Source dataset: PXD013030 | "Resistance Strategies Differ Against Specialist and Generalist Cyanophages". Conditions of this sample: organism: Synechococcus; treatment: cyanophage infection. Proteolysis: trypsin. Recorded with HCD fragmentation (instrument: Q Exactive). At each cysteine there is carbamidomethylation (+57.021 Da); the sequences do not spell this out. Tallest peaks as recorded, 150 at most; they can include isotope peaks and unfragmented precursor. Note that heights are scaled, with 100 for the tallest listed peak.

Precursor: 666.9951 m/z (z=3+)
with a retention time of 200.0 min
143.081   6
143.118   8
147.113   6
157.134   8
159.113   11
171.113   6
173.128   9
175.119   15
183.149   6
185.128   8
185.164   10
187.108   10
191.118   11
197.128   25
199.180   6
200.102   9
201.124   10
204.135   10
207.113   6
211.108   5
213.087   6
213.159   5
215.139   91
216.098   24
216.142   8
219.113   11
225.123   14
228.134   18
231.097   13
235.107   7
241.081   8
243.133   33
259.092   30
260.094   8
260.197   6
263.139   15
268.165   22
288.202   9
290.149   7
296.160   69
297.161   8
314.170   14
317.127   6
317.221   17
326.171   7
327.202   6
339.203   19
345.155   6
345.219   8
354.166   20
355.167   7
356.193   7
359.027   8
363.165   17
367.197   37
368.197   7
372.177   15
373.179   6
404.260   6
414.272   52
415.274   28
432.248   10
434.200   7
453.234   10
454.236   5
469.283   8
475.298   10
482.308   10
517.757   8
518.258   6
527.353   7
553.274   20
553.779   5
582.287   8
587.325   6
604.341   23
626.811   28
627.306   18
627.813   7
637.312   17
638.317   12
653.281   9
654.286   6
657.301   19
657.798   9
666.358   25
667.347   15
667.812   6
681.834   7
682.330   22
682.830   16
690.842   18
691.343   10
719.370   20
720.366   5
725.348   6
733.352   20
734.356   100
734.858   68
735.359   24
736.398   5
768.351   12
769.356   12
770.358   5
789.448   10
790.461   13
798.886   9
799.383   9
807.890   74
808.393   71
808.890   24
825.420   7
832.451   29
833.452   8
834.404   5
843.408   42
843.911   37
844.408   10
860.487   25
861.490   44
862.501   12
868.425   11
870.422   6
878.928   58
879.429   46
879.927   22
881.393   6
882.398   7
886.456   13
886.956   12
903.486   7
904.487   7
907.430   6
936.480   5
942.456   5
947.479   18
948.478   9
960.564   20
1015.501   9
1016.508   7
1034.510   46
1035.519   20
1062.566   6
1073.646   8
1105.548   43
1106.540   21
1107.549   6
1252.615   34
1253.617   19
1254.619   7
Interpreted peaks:
ion	m/z
y1	147.113
y3	404.260
y4	475.298
y5	604.341
y6	719.370
y7	832.451
y8	947.479
y9	1034.510
y9++	517.757
y10	1105.548
y10++	553.274
y11	1252.615
y11++	626.811
y12++	690.842
y13++	734.356
y14++	807.890
y15++	843.408
y16++	878.928
b2	243.133
b3	314.170
y12-H2O++	681.834
y12-NH3++	682.330
y13-H2O++	725.348
y14-H2O++	798.886
y15-H2O++	834.404
y16-NH3++	870.422
b2-H2O	225.123
b3-H2O	296.160
b4-H2O	367.197
a2	215.139
internal AA	143.081
internal LA-CO	157.134
internal LA	185.128
internal AF-CO	191.118
internal FS-CO	207.113
internal SQ	216.098
internal AF	219.113
internal FS	235.107
internal AAF	290.149
internal FSQ-H2O	345.155
internal FSQ	363.165
internal AFSQ	434.200
a2 M+1	216.142
b3-H2O M+1	297.161
b4-H2O M+1	368.197
y9++ M+1	518.258
y10++ M+1	553.779
y12-NH3++ M+1	682.830
y12++ M+1	691.343
y13++ M+1	734.858
y13++ M+2	735.359
y14-H2O++ M+1	799.383
y14++ M+1	808.393
y14++ M+2	808.890
y7 M+1	833.452
y15++ M+1	843.911
y15++ M+2	844.408
y16++ M+1	879.429
y16++ M+2	879.927
y8 M+1	948.478
y9 M+1	1035.519
y11 M+1	1253.617
y11 M+2	1254.619
Top candidate: ELAAFSQFASDLDEATRK [0.99]
Molecular formula: C87H135N23O31
Explained intensity: 59%
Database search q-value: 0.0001
Measured neutral mass: 1997.963 Da
Order taken from the database: E1-L2, T16-R17